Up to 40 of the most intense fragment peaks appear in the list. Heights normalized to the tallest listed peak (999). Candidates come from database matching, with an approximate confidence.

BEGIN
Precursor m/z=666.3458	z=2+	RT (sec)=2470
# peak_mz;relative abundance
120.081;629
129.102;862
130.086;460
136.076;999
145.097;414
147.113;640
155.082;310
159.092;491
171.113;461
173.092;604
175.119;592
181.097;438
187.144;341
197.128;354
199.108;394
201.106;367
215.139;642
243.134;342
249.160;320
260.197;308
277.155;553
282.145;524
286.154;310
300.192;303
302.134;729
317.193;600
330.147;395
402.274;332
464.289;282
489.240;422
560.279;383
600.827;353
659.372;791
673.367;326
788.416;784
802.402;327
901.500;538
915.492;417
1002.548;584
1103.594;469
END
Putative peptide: MPTTLEGAEAAIK
Confidence: confident, 99%
Next best: n/a
Molecular formula: C57H98N14O20S; Precursor mass error: -2.4 ppm; Matched intensity: 35%; Bonds covered: 9 of 12; From protein: Spectrin beta chain, non-erythrocytic 1 (Sptbn1, Q62261); Position in protein: 1197-1209; Protein's organism: Mus musculus; Measured neutral mass: 1330.677 Da; Residues the ladder does not order: G7-E9
Peak identities: y1 (147.113) | y2 (260.197) | y4 (402.274) | y7 (659.372) | y8 (788.416) | y9 (901.500) | y10 (1002.548) | y11 (1103.594) | y12 2+ (600.827) | b3 (330.147) | y1-H2O (129.102) | y1-NH3 (130.086) | a2 (201.106)

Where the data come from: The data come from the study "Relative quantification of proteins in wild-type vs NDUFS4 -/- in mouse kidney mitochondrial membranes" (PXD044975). Sample organism: Mus musculus. Experimental condition: material: kidney mitochondrial membranes; genotype: Ndufs4 knockout (-/-); health: Leigh syndrome model; time: age 4-5 weeks. Protease used: trypsin. Measured on Q Exactive HF (HCD).